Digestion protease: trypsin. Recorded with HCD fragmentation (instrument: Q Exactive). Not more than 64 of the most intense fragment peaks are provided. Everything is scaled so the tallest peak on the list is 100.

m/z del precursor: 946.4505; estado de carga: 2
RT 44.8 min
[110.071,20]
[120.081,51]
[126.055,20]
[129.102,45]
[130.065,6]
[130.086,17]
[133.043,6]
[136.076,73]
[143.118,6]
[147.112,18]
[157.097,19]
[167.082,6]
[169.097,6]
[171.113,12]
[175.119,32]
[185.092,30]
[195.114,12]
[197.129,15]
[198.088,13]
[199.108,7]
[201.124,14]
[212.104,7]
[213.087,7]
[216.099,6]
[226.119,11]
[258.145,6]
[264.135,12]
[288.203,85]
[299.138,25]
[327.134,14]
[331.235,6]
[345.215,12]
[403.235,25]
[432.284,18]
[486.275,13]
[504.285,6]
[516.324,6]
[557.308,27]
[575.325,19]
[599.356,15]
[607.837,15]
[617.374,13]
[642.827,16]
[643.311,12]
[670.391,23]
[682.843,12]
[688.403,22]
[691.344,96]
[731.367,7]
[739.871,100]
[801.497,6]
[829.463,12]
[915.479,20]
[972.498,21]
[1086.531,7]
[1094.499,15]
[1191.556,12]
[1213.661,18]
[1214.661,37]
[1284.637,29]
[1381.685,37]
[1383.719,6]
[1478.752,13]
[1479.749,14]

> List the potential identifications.
YYSPPPTNGPGPNFDLR [secure]

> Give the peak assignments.
175.12 (y1), 288.20 (y2), 403.24 (y3), 915.48 (y8), 972.50 (y9), 1086.53 (y10), 1284.64 (y12), 642.83 (y12²⁺), 1381.69 (y13), 691.34 (y13²⁺), 1478.75 (y14), 739.87 (y14²⁺), 327.13 (b2), 682.84 (y13-NH3²⁺), 731.37 (y14-NH3²⁺), 299.14 (a2), 157.10 (SP-CO internal), 167.08 (SP-H2O internal), 171.11 (PT-CO internal), 185.09 (SP internal), 195.11 (PP internal), 198.09 (TN-H2O internal), 199.11 (PT internal), 212.10 (PN internal), 216.10 (TN internal), 120.08 (imm(F)), 136.08 (imm(Y)), 1479.75 (y14+i)

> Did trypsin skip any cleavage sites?
Zero missed sites.

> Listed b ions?
b2.